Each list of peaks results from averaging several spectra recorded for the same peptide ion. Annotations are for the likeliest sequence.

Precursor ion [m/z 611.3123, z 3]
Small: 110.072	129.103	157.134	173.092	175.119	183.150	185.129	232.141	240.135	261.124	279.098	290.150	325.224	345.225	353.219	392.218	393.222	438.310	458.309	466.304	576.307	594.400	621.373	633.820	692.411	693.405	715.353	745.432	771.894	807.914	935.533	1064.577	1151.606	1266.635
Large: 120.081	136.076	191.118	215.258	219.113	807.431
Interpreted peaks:
  175.119 y_1
  232.141 y_2
  345.225 y_3
  458.309 y_4
  621.373 y_5
  692.411 y_6
  807.431 y_7
  935.533 y_8
  1064.577 y_9
  1151.606 y_10
  576.307 y_10++
  1266.635 y_11
  633.820 y_11++
  715.353 y_12++
  771.894 y_13++
  219.113 b_2
  290.150 b_3
  191.118 a_2
  157.134 int. AL-CO
  185.129 int. AL
  279.098 int. YD
  120.081 imm. F
  136.076 imm. Y
  693.405 y_6 M+1
Peptide matches:
#1 AFALYDSEKDAYLIGR	very high
PTMs: none | Elemental formula: C84H126N20O26 | Monoisotopic mass: 1830.9152 Da | Bonds covered: 14 of 15 | Protein's organism: Escherichia coli | Stretches of unproven order: A1-F2

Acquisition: The sample analysed here came from Escherichia coli. Which fragmentation method? HCD.